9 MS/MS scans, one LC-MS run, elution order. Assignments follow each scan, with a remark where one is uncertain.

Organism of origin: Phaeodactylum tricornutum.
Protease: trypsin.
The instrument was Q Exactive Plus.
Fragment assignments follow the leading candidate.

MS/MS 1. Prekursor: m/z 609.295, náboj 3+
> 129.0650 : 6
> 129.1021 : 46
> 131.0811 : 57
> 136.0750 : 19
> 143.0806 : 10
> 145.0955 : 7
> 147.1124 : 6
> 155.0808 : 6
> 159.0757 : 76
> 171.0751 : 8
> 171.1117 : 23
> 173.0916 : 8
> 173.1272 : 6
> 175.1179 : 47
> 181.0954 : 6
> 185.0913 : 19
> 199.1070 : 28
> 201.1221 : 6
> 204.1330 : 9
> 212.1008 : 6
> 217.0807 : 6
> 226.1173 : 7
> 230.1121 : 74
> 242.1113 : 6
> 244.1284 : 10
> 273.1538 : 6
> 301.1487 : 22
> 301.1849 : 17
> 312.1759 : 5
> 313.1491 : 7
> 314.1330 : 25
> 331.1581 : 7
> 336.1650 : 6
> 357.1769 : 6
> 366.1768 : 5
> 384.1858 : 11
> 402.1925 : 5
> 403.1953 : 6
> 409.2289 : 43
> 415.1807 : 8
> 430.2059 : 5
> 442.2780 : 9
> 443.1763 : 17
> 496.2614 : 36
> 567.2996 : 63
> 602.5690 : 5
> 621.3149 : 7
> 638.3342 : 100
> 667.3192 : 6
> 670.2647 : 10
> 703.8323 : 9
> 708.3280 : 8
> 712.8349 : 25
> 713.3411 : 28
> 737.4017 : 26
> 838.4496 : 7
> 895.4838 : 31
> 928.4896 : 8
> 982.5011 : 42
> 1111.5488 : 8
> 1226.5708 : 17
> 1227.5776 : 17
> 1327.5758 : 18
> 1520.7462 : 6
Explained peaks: -
Possible identities: unknown
Neutral mass: 1824.863 Da

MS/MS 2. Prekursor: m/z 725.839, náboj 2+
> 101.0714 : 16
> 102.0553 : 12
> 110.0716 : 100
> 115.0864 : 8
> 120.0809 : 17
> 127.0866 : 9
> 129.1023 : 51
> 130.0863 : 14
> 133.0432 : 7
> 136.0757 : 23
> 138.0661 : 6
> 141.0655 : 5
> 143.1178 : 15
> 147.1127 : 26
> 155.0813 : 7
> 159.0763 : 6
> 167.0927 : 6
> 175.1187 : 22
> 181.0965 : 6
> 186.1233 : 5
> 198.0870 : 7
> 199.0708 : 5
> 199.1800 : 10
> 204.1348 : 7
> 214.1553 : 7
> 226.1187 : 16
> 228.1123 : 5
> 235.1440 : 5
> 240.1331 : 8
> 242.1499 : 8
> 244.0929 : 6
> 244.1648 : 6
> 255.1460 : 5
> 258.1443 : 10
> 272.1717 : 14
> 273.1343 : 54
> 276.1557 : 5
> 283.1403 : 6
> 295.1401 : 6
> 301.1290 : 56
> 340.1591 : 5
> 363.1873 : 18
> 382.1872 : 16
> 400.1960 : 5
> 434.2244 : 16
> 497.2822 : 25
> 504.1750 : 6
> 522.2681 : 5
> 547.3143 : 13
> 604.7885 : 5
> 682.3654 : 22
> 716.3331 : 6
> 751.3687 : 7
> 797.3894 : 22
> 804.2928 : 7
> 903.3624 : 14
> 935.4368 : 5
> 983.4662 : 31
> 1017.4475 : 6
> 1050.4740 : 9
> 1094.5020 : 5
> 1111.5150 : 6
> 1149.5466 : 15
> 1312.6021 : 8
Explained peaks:
147.1127 → y1 +K
276.1557 → y2 +E
363.1873 → y3 +S
434.2244 → y4 +A
547.3143 → y5 +L
935.4368 → y8 +EC[Carbamidomethyl]V
1050.4740 → y9 +D
1149.5466 → y10 +V
1312.6021 → y11 +Y
301.1290 → b2 +HY
400.1960 → b3 +V
804.2928 → b6 +DEC[Carbamidomethyl]
903.3624 → b7 +V
129.1023 → y1-H2O
130.0863 → y1-NH3
258.1443 → y2-H2O
382.1872 → b3-H2O
273.1343 → a2
716.3331 → p-H2O^2
141.0655 → int(AS-H2O)
159.0763 → int(AS)
504.1750 → int(VDEC[Carbamidomethyl])
102.0553 → imm(E)
110.0716 → imm(H)
133.0432 → imm(C(cam))
136.0757 → imm(Y)
Possible identities:
1. HYVDEC[Carbamidomethyl]VLASEK selected as M+1, probability 99%
Elemental formula: C62H96N16O22S
Protein: Tryptophan synthase beta chain-like PALP domain-containing protein (PTTT1_LOCUS53024, A0A8J9SHD0)
Neutral mass: 1449.663 Da (M+1 peak)

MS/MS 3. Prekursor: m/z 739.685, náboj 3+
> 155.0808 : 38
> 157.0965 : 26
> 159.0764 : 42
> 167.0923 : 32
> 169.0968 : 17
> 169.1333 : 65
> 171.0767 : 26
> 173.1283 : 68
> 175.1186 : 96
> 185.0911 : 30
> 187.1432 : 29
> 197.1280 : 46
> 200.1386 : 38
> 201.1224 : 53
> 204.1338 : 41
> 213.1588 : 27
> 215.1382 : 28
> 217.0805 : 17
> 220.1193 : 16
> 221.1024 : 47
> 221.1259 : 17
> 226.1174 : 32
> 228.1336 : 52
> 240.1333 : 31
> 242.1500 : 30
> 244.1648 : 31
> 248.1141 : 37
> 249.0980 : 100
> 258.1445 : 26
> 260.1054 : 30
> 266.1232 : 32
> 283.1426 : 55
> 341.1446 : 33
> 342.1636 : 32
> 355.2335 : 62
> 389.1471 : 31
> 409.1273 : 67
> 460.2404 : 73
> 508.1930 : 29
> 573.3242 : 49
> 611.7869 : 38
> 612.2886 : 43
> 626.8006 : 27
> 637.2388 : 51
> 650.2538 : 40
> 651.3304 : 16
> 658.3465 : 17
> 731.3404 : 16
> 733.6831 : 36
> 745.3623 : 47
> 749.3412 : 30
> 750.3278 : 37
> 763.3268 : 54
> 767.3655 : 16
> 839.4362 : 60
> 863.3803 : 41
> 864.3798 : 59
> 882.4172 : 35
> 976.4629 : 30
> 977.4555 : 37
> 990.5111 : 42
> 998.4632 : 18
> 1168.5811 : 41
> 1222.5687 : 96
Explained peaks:
460.2404 → y4
573.3242 → y5 +L
745.3623 → y7 +GD
882.4172 → y8 +H
1222.5687 → y11 +PQD
611.7869 → y11^2
266.1232 → b2 +QH
258.1445 → y2-H2O
248.1141 → b2-H2O
249.0980 → b2-NH3
409.1273 → b3-NH3
508.1930 → b4-NH3
637.2388 → b5-NH3
749.3412 → b6-H2O
750.3278 → b6-NH3
863.3803 → b7-H2O
864.3798 → b7-NH3
976.4629 → b8-H2O
977.4555 → b8-NH3
733.6831 → p-NH3^3
341.1446 → int(PQD)
389.1471 → int(C[Carbamidomethyl]VE)
650.2538 → int(PQDHGD)
612.2886 → y11^2 M+1
Possible identities:
1. QHC[Carbamidomethyl]VELNLPQDHGDLPSEK selected as M+1, probability 90%
Elemental formula: C93H146N28O33S
Protein: Uncharacterized protein (PHATRDRAFT_48315, B7G6Q2)
Neutral mass: 2216.033 Da (M+1 peak)

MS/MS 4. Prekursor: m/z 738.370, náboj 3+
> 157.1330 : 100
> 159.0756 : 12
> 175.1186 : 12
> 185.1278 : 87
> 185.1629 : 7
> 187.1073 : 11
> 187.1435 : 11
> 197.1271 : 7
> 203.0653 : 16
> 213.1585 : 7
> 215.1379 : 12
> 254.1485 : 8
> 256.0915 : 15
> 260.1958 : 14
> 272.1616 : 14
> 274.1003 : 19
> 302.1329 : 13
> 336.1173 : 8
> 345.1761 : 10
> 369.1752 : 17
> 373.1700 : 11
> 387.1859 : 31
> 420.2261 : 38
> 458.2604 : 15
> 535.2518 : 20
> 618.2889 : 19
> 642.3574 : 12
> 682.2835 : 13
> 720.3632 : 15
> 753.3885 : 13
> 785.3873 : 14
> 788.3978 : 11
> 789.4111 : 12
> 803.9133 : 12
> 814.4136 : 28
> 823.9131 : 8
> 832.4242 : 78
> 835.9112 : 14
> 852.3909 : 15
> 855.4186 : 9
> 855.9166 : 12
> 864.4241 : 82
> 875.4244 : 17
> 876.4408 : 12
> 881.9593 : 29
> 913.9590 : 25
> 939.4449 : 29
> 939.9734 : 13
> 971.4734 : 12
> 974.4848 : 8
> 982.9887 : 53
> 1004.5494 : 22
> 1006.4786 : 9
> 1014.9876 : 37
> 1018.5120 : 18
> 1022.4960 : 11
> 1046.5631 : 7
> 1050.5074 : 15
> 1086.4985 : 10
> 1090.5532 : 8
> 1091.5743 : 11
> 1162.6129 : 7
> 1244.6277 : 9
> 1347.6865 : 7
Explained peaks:
260.1958 → y2 +LK
420.2261 → y3 +C[Carbamidomethyl]
535.2518 → y4 +D
682.2835 → y5 +M[Oxidation]
852.3909 → y7 +GL
1086.4985 → y9 +FS
785.3873 → y13^2
835.9112 → y14^2 +T
864.4241 → y15^2 +G
913.9590 → y16^2 +V
971.4734 → y17^2 +D
1014.9876 → y18^2 +S
1050.5074 → y19^2 +A
185.1278 → b2 +LA
272.1616 → b3 +S
387.1859 → b4 +D
618.2889 → y5-CH4SO
788.3978 → y7-CH4SO
875.4244 → y8-CH4SO
1022.4960 → y9-CH4SO
753.3885 → y13-CH4SO^2
803.9133 → y14-CH4SO^2
832.4242 → y15-CH4SO^2
855.4186 → y15-H2O^2
855.9166 → y15-NH3^2
881.9593 → y16-CH4SO^2
982.9887 → y18-CH4SO^2
1006.4786 → y18-NH3^2
1018.5120 → y19-CH4SO^2
254.1485 → b3-H2O
369.1752 → b4-H2O
157.1330 → a2
159.0756 → int(AS)
203.0653 → int(SD)
256.0915 → int(ASD-H2O)
274.1003 → int(ASD)
302.1329 → int(SDV)
373.1700 → int(ASDV)
Possible identities:
1. LASDVGTGK[Trimethyl]QQFSGLM[Oxidation]DC[Carbamidomethyl]LK, probability 85%
Elemental formula: C94H157N25O32S2
Protein: ADP/ATP translocase (PTTT1_LOCUS19544, A0A8J9X2W8)
Neutral mass: 2212.088 Da

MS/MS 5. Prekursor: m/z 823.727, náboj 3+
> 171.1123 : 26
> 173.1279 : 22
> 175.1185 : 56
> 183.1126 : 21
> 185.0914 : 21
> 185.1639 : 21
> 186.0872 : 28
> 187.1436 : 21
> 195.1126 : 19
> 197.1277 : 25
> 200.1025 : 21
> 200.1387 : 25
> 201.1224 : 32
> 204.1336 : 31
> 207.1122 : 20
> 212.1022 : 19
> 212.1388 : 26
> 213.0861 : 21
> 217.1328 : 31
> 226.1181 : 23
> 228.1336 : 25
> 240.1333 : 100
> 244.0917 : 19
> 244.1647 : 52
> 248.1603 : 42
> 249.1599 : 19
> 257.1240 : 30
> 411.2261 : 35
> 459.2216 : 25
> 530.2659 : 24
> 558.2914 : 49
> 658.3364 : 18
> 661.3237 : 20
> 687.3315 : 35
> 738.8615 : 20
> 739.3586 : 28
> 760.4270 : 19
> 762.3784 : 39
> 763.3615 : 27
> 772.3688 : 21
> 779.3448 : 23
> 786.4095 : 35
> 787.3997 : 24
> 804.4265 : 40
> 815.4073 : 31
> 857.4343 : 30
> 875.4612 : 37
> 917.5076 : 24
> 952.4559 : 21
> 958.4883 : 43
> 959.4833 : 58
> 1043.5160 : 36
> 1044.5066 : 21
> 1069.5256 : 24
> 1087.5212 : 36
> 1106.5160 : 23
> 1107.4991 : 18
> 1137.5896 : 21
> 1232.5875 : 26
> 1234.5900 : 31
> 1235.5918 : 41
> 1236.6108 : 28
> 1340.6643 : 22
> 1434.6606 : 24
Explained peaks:
248.1603 → y2 +TK
411.2261 → y3 +Y
558.2914 → y4 +F
687.3315 → y5 +E
786.4095 → y6 +V
857.4343 → y7 +A
958.4883 → y8 +T
1087.5212 → y9 +E
1106.5160 → b10
1234.5900 → b11 +Q
1069.5256 → y9-H2O
772.3688 → y13-H2O^2
240.1333 → b2-H2O
959.4833 → y8 M+1
1235.5918 → b11 M+1
Possible identities:
1. EKGDDAYKQAQFETAVEFYTK selected as M+1, probability 98%
Elemental formula: C111H162N26O38
Protein: Uncharacterized protein (PTTT1_LOCUS17549, A0A8J9X3T6)
Neutral mass: 2468.159 Da (M+1 peak)

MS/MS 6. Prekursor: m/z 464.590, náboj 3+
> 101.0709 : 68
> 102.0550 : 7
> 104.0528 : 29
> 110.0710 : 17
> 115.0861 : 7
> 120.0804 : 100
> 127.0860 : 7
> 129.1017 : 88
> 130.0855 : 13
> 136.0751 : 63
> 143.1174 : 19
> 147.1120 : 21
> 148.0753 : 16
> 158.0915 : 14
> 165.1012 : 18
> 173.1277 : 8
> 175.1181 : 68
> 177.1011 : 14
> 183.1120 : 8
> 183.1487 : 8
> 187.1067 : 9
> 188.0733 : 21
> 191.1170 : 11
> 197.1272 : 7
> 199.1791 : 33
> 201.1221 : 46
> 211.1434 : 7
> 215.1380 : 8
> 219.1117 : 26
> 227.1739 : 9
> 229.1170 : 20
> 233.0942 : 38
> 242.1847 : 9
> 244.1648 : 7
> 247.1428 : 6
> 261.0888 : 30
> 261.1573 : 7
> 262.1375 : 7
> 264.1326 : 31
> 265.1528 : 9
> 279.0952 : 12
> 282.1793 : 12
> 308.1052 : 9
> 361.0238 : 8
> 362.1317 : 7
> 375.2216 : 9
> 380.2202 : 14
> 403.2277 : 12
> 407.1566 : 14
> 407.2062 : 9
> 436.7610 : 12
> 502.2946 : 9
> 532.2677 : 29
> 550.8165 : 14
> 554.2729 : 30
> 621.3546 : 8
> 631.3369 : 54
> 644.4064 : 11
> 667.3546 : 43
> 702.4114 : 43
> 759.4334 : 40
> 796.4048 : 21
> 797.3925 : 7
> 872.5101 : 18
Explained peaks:
175.1181 → y1 +R
403.2277 → y3 +LD
532.2677 → y4 +E
631.3369 → y5 +V
759.4334 → y6 +K
380.2202 → y6^2
872.5101 → y7 +L
436.7610 → y7^2
550.8165 → y9^2 +DI
407.1566 → b3 +[Carbamidomethyl]-AYD
158.0915 → y1-NH3
101.0709 → a1
264.1326 → a2
102.0550 → imm(E)
136.0751 → imm(Y)
Possible identities:
1. [Carbamidomethyl]-AYDILKVELDR, probability 70%
Neutral mass: 1390.748 Da

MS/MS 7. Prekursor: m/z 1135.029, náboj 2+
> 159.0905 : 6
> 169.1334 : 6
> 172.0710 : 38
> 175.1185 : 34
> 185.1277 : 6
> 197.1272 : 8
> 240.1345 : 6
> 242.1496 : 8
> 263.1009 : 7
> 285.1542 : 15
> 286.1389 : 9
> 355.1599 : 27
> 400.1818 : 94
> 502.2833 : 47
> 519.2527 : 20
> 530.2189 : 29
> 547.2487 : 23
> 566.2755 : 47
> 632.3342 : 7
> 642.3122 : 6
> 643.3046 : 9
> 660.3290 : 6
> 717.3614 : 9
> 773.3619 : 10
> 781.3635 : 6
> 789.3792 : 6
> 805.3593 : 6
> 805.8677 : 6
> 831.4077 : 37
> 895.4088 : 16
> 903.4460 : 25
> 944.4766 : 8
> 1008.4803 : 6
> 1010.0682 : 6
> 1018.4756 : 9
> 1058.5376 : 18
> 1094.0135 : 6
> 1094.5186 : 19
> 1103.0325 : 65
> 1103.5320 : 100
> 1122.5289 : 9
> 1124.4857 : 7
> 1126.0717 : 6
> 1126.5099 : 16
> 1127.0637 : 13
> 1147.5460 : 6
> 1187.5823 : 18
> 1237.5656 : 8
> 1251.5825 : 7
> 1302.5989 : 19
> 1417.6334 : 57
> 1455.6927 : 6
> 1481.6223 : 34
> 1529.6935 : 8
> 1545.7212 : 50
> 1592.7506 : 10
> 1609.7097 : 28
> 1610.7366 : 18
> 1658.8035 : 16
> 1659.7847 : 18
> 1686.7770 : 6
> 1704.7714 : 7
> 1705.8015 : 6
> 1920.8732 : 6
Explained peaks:
175.1185 → y1 +R
566.2755 → y4 +PFM[Oxidation]
781.3635 → y6 +SQ
895.4088 → y7 +N
1008.4803 → y8 +I
1122.5289 → y9 +N
1251.5825 → y10 +E
1481.6223 → y12 +DD
1609.7097 → y13 +K
805.3593 → y13^2
172.0710 → b2 +[Carbamidomethyl]-GG
285.1542 → b3 +L
400.1818 → b4 +D
547.2487 → b5 +F
660.3290 → b6 +L
903.4460 → b8 +KD
1018.4756 → b9 +D
1147.5460 → b10 +E
717.3614 → y6-CH4SO
831.4077 → y7-CH4SO
1058.5376 → y9-CH4SO
1187.5823 → y10-CH4SO
1302.5989 → y11-CH4SO
1417.6334 → y12-CH4SO
1545.7212 → y13-CH4SO
773.3619 → y13-CH4SO^2
1658.8035 → y14-CH4SO
1704.7714 → y14-H2O
1705.8015 → y14-NH3
642.3122 → b6-H2O
1686.7770 → b15-NH3
519.2527 → a5
632.3342 → a6
1103.0325 → p-CH4SO^2
1126.5099 → p-NH3^2
286.1389 → int(GLD)
805.8677 → y13^2 M+1
1103.5320 → p-CH4SO^2 M+1
Possible identities:
1. [Carbamidomethyl]-GGLDFLKDDENINSQPFM[Oxidation]R, probability 60%
Neutral mass: 2268.043 Da

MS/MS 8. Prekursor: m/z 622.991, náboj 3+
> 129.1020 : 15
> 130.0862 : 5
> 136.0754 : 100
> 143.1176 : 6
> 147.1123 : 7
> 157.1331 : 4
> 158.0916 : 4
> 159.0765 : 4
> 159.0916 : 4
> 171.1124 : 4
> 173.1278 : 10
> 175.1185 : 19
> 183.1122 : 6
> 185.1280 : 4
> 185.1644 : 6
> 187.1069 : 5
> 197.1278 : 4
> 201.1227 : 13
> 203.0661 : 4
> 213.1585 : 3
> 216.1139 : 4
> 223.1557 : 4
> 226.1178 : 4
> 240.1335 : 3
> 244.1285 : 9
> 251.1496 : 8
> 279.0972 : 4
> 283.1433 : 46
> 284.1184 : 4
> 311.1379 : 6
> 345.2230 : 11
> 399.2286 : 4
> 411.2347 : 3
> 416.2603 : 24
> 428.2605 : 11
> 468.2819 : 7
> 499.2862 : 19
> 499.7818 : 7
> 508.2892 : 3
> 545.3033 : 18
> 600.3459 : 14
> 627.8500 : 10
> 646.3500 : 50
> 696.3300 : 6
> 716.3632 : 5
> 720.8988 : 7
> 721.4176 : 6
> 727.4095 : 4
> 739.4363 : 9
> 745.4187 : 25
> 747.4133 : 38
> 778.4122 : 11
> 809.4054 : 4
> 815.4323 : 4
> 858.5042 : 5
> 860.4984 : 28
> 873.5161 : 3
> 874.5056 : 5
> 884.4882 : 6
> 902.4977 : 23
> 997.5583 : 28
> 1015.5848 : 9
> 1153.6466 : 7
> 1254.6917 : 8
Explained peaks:
175.1185 → y1 +R
428.2605 → y4 +PVG
600.3459 → y6 +TA
747.4133 → y7 +F
860.4984 → y8 +L
997.5583 → y9 +H
499.2862 → y9^2
1153.6466 → y11 +GV
1254.6917 → y12 +T
627.8500 → y12^2
720.8988 → y14^2 +SV
778.4122 → y15^2 +D
311.1379 → b2 +FY
158.0916 → y1-NH3
411.2347 → y4-NH3
283.1433 → a2
159.0765 → int(TG)
173.1278 → int(VT-CO)
183.1122 → int(VT-H2O)
187.1069 → int(SV)
197.1278 → int(PV)
201.1227 → int(VT)
203.0661 → int(DS)
223.1557 → int(HL-CO)
251.1496 → int(HL)
279.0972 → int(YD)
136.0754 → imm(Y)
Possible identities:
1. FYDSVTGVHLFTAPVGR selected as M+1, probability 99%
Elemental formula: C87H128N22O24
Protein: Uncharacterized protein (PHATRDRAFT_44423, B7FU18)
Neutral mass: 1865.951 Da (M+1 peak)

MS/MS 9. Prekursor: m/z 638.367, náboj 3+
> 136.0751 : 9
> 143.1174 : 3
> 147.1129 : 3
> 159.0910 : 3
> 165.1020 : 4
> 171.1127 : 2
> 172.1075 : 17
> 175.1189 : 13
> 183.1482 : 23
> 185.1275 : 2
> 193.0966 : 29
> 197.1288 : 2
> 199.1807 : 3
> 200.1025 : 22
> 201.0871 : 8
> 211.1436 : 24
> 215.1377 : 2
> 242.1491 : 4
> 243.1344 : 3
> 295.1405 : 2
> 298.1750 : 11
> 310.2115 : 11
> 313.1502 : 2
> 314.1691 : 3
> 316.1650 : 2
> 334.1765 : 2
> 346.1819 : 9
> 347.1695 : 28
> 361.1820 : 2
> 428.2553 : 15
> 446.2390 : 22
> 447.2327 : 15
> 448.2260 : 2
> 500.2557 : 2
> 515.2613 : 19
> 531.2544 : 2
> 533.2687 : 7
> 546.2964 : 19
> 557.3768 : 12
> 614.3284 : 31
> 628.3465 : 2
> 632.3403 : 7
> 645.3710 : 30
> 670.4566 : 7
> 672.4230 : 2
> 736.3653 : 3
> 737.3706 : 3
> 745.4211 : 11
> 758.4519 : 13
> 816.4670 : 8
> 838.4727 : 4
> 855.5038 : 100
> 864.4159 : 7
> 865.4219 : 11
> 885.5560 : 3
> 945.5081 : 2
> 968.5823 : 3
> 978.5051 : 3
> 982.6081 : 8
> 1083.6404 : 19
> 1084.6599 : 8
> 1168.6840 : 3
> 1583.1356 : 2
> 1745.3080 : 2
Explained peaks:
175.1189 → y1 +R
346.1819 → y3 +GN
447.2327 → y4 +T
546.2964 → y5 +V
645.3710 → y6 +V
758.4519 → y7 +L
855.5038 → y8 +P
428.2553 → y8^2
968.5823 → y9 +I
1168.6840 → y11 +AE
200.1025 → b2 +[Carbamidomethyl]-AA
347.1695 → b3 +F
446.2390 → b4 +V
533.2687 → b5 +S
632.3403 → b6 +V
745.4211 → b7 +L
816.4670 → b8 +A
945.5081 → b9 +E
628.3465 → y6-NH3
838.4727 → y8-NH3
515.2613 → b5-H2O
614.3284 → b6-H2O
172.1075 → a2
183.1482 → int(IP-CO)
185.1275 → int(LA)
201.0871 → int(AE)
211.1436 → int(IP)
215.1377 → int(EI-CO)
243.1344 → int(EI)
310.2115 → int(PLV)
314.1691 → int(LAE)
316.1650 → int(FVS-H2O)
334.1765 → int(FVS)
Possible identities:
1. [Carbamidomethyl]-AAFVSVLAEIPLVVTGNR, probability 75%
Neutral mass: 1912.079 Da